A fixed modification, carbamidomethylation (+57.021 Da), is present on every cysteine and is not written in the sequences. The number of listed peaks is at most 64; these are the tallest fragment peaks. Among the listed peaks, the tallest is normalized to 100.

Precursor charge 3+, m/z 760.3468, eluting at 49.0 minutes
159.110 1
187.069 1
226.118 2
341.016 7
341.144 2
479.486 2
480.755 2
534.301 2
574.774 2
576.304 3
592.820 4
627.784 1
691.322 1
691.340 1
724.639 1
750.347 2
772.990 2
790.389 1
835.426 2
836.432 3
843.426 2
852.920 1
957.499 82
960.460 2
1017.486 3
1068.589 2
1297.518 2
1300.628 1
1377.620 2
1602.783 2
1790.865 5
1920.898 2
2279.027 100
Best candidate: MNNESTGQFEHTIVVGDEGSK
Est. probability: 90%
PTMs: none
Calculated monoisotopic mass: 2278.0172 Da
Error: +0.6 ppm
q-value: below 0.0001
Protein: FeS assembly protein SufB (CPM_0641, A0A1N5TRN9)
Taxon: Cuniculiplasma divulgatum
Neutral mass: 2278.019 Da
Peak assignments: 691.32 y7; 790.39 y8; 843.43 y16-H2O++; 960.46 y18++; 1017.49 y19++; 1602.78 y15; 1790.87 y17; 2279.03 precursor

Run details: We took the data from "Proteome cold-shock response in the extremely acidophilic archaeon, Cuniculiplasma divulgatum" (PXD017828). The sample material stems from Cuniculiplasma divulgatum. The sample: strain: S5 (JCM 30642T); material: cells; medium: modified DSMZ medium 88. The protease used was trypsin.